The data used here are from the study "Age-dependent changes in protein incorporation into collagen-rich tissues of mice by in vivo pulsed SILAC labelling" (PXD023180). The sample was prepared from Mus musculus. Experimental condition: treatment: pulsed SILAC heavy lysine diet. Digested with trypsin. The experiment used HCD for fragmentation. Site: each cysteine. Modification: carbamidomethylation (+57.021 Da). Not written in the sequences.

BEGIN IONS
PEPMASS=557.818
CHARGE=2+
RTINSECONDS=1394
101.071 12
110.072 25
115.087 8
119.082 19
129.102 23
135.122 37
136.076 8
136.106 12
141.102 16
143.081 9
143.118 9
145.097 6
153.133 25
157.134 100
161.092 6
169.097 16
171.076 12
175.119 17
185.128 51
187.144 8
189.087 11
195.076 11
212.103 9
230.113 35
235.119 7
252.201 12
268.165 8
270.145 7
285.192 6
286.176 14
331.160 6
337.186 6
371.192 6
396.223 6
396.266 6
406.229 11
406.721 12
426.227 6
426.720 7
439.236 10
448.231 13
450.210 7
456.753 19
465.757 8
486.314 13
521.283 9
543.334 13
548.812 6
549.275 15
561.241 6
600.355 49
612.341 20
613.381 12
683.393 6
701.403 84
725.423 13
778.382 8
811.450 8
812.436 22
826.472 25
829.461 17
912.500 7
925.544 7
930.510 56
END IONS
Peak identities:
- y1, 153.13
- y2, 252.20
- y4, 486.31
- y5, 543.33
- y6, 600.36
- y7, 701.40
- y8, 829.46
- y9, 930.51
- y9++, 465.76
- b2, 185.13
- b3, 286.18
- y1-H2O, 135.12
- y1-NH3, 136.11
- y7-H2O, 683.39
- y8-H2O, 811.45
- y8-NH3, 812.44
- y8-H2O++, 406.23
- y8-NH3++, 406.72
- y9-H2O, 912.50
- y9-H2O++, 456.75
- b3-H2O, 268.17
- b4-H2O, 396.22
- a2, 157.13
- precursor-H2O++, 548.81
- int(GGP), 212.10
- int(TQ), 230.11
- int(PH), 235.12
- int(TQT), 331.16
- imm Q, 101.07
- imm H, 110.07
Assignment: ALTQTGGPHVK(+6) (near certain, 99%)
Modifications: a heavy SILAC label on K11 | Calculated monoisotopic mass: 1113.6238 Da | Share of listed intensity explained: 65% | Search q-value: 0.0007 | Protein: Filamin-A (Flna, Q8BTM8) | Residues: 1284-1294